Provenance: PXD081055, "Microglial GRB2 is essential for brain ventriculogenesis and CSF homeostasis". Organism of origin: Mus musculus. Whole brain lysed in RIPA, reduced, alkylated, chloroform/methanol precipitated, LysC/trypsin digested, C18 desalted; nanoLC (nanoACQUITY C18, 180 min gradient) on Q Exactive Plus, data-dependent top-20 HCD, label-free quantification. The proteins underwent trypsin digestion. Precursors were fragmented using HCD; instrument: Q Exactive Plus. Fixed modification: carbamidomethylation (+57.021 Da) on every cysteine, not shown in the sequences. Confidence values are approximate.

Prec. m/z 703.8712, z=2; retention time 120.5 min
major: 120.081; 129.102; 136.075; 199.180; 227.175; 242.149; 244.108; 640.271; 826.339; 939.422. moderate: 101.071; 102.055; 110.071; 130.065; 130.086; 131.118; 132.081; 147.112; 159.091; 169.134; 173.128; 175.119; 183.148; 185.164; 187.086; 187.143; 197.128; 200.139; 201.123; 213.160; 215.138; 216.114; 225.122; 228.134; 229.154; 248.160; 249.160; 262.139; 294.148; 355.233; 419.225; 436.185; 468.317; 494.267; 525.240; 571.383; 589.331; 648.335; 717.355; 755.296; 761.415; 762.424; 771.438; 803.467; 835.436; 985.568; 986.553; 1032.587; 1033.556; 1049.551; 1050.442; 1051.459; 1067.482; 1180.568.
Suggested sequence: LLIQLADGFCEK - 0.99
Mods: only the fixed ones
Chemical formula: C63H103N15O19S
Bonds covered: 8 of 11
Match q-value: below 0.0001
Taxon: Mus musculus
Order taken from the database: G8-F9, C10-E11
What each peak is:
imm. Q: 101.071
imm. E: 102.055
imm. F: 120.081
y1-H2O: 129.102
y1-NH3: 130.086
y1: 147.112
a2: 199.180
b2: 227.175
internal-LIQ: 355.233
y3: 436.185
b4: 468.317
y9-H2O²⁺: 525.240
y5: 640.271
y6: 755.296
y7: 826.339
y8: 939.422
y9: 1067.482
y10: 1180.568